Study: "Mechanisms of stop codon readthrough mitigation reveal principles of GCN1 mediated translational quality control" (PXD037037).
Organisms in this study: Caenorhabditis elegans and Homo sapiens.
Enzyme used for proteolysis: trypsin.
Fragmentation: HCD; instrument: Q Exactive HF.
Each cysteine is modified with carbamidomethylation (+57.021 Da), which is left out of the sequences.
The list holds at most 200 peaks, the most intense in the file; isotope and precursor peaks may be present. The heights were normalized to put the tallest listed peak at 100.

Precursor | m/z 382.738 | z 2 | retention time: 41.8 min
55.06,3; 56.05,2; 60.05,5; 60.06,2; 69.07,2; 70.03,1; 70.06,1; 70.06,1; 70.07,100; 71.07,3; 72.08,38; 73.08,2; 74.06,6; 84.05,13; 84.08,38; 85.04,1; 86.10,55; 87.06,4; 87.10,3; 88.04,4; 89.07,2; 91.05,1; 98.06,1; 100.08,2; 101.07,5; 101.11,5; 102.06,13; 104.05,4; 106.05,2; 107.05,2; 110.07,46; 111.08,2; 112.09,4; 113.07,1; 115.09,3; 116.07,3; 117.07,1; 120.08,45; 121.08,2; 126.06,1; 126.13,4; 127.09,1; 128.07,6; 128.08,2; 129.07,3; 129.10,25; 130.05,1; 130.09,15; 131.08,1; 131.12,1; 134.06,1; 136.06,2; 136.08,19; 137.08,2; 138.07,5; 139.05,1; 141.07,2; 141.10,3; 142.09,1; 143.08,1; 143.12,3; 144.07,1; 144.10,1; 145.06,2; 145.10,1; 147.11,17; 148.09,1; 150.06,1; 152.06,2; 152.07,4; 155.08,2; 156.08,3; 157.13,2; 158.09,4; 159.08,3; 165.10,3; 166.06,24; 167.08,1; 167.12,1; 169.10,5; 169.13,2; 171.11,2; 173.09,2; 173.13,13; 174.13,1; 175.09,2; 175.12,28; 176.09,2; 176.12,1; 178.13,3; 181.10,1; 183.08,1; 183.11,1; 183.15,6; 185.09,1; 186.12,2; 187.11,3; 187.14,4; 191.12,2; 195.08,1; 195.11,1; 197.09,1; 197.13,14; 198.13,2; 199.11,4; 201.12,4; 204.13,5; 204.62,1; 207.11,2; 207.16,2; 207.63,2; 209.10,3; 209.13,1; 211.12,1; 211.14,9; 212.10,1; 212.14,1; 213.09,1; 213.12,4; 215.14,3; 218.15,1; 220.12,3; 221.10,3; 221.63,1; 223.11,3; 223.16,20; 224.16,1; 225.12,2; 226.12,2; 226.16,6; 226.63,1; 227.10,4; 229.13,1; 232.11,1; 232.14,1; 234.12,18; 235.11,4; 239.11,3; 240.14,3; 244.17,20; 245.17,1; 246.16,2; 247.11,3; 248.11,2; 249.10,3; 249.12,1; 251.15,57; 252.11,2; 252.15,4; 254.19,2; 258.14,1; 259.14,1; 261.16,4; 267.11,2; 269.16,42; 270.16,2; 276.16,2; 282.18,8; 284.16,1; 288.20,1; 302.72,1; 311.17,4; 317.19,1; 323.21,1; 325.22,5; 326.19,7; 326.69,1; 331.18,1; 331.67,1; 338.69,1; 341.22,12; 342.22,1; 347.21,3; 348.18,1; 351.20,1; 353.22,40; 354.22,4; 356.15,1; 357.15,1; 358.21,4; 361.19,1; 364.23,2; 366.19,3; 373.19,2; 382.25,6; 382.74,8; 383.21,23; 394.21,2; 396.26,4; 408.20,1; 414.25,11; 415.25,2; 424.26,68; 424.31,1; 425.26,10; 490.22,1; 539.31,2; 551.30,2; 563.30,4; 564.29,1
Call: VPNLPPK
Conf.: weak, 40%
Other candidates: VPNIPPK (weak, 40%)
These differ only by I and L, which have the same mass.
Marked peaks for the leading candidate: 70.07 imm(P) | 71.07 imm(P) 13C | 72.08 imm(V) | 73.08 imm(V) 13C | 84.08 imm(K-NH3) | 86.10 imm(L/I) | 87.06 imm(N) | 87.10 imm(L/I) 13C | 101.11 imm(K) | 129.10 y(1)-H2O+ | 130.09 y(1)-NH3+ | 147.11 y(1)+ | 169.13 a(2)+ | 197.13 b(2)+ | 198.13 b(2)+ 13C | 226.16 y(2)-H2O+ | 244.17 y(2)+ | 245.17 y(2)+ 13C | 311.17 b(3)+ | 323.21 y(3)-H2O+ | 341.22 y(3)+ | 342.22 y(3)+ 13C | 382.74 precursor++ | 396.26 a(4)+ | 424.26 b(4)+ | 425.26 b(4)+ 13C